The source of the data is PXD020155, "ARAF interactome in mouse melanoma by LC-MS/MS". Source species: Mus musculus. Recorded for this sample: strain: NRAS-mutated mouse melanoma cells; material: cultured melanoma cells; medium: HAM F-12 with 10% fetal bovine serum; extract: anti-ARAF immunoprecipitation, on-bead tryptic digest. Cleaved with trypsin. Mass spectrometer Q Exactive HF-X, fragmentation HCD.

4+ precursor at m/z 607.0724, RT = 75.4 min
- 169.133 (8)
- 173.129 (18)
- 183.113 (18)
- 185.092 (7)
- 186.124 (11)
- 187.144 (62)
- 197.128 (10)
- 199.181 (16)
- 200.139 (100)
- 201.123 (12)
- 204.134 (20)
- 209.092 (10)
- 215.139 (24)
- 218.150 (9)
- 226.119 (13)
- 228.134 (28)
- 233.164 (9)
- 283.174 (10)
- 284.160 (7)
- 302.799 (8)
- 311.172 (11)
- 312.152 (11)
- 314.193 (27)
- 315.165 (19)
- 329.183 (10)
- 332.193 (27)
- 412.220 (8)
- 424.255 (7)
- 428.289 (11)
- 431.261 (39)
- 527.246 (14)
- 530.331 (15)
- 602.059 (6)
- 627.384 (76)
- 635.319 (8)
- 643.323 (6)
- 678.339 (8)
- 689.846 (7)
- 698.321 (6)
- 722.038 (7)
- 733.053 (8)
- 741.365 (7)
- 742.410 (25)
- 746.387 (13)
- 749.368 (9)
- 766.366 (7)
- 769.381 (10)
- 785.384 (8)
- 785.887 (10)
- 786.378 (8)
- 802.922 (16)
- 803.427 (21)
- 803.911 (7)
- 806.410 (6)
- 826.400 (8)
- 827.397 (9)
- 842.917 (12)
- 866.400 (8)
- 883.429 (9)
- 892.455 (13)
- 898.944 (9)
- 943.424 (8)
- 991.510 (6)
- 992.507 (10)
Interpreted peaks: 204.134 y2, 332.193 y3, 431.261 y4, 530.331 y5, 627.384 y6, 314.193 y6++, 742.410 y7, 842.917 y16++, 892.455 y17++, 992.507 y19++, 228.134 b2, 329.183 b3, 186.124 y2-H2O, 315.165 y3-NH3, 741.365 y14-H2O++, 311.172 b3-H2O, 312.152 b3-NH3, 424.255 b4-H2O, 200.139 a2, 169.133 PV-CO internal, 173.129 LS-CO internal, 183.113 LS-H2O internal, 185.092 PS internal, 187.144 IT-CO internal, 197.128 PV internal, 201.123 LS internal, 215.139 IT internal
Call: NITLSLVANPSHLEAVDPVVQGK + an aluminium ion in place of three protons (+23.958 Da) (site open) - 0.90